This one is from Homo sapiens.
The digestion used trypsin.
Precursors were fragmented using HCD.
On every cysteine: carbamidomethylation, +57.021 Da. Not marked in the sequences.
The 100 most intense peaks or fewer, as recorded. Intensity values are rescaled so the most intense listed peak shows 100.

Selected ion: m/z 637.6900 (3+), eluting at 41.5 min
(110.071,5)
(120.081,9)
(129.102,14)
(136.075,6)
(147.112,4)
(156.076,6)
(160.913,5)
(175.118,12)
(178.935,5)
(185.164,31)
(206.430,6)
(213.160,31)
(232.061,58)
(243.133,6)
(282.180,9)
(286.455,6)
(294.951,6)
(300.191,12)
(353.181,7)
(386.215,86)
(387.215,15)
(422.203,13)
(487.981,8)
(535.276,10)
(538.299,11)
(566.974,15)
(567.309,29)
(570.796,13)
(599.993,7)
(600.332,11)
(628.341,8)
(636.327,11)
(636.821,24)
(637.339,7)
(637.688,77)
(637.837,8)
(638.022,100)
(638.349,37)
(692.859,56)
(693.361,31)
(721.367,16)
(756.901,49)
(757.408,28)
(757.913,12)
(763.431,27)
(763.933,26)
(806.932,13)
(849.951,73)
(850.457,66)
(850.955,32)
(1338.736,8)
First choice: IVSVKLMAIQNGRDPNR (99%)
Mods: none
Formula: C81H143N27O24S
Theoretical neutral mass: 1910.0520 Da
Explained intensity: 74%
Cleavages seen: 9 of 16
Precursor neutral mass: 1910.048 Da
Order not shown by the fragments: L6-M7, I9-D14, P15-N16
Annotated peaks:
- y1 +R, 175.118
- y3 +PN, 386.215
- y9^2, 535.276
- y10^2 +A, 570.796
- y12^2 +LM, 692.859
- y13^2 +K, 756.901
- y15^2 +SV, 849.951
- y15^3, 566.974
- y16^3 +V, 599.993
- b2 +IV, 213.160
- b3 +S, 300.191
- b14^2, 763.431
- b3-18, 282.180
- a2, 185.164
- precursor^3, 637.688
- y3+i, 387.215
- y15^3+i, 567.309
- y16^3+i, 600.332
- precursor^3+i, 638.022
- y12^2+i, 693.361
- y13^2+i, 757.408
- y13^2+2i, 757.913
- b14^2+i, 763.933
- y15^2+i, 850.457
- y15^2+2i, 850.955